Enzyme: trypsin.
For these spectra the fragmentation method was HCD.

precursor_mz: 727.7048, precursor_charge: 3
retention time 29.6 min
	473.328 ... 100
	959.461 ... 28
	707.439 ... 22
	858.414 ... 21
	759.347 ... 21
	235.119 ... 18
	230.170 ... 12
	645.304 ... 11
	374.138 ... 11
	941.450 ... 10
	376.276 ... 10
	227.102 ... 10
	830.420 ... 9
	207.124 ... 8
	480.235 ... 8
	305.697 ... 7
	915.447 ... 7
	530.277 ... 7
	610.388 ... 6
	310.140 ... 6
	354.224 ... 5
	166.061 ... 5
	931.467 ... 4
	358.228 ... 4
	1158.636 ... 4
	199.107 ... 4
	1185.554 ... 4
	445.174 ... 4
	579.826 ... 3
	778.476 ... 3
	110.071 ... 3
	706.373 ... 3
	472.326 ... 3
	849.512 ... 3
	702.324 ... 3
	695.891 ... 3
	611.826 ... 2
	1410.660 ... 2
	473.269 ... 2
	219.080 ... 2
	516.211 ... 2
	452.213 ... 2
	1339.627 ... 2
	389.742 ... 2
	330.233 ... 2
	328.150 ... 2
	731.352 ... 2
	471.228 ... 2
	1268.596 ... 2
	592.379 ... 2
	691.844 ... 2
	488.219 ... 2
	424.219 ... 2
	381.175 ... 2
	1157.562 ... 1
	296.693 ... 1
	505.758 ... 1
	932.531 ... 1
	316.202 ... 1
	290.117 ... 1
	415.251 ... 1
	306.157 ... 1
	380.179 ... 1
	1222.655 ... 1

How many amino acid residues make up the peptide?
It has 17 residues.

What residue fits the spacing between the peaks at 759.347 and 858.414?
Peak-to-peak difference 99.067; matches valine (V), residue mass 99.068.

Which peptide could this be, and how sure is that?
[+229.1629]-QGDDGGVTPEM[+15.9949]AAPHPK[+229.1629] [99%]

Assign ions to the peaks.
473.33 = y2, 959.46 = b8, 707.44 = y4, 858.41 = b7, 759.35 = b6, 235.12 = internal PH, 230.17 = tag ion, 645.30 = b4, 374.14 = internal PEM[+15.9949], 941.45 = b8-H2O, 376.28 = y1, 227.10 = internal PE, 830.42 = a7, 207.12 = internal PH-CO, 305.70 = y3^2, 530.28 = b3, 610.39 = y3, 310.14 = internal TPE-H2O, 354.22 = y4^2, 931.47 = a8, 358.23 = b1, 199.11 = internal TP, 1185.55 = b10, 445.17 = internal PEM[+15.9949]A, 579.83 = y9-CH4SO^2, 778.48 = y5, 110.07 = H immonium, 706.37 = prec-CH4SO^3, 849.51 = y6, 702.32 = b5, 611.83 = y9^2, 1410.66 = b13-CH4SO, 219.08 = internal M[+15.9949]A, 516.21 = internal PEM[+15.9949]AA, 1339.63 = b12-CH4SO, 389.74 = y5^2, 330.23 = a1, 328.15 = internal TPE, 731.35 = a6, 1268.60 = b11-CH4SO, 592.38 = y3-H2O, 1157.56 = a10, 290.12 = internal M[+15.9949]AA, 415.25 = b2, 306.16 = internal APH, 1222.66 = y9

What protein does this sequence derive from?
Sentrin-specific protease 7 (Senp7, Q8BUH8, Mus musculus), residues 241 to 257.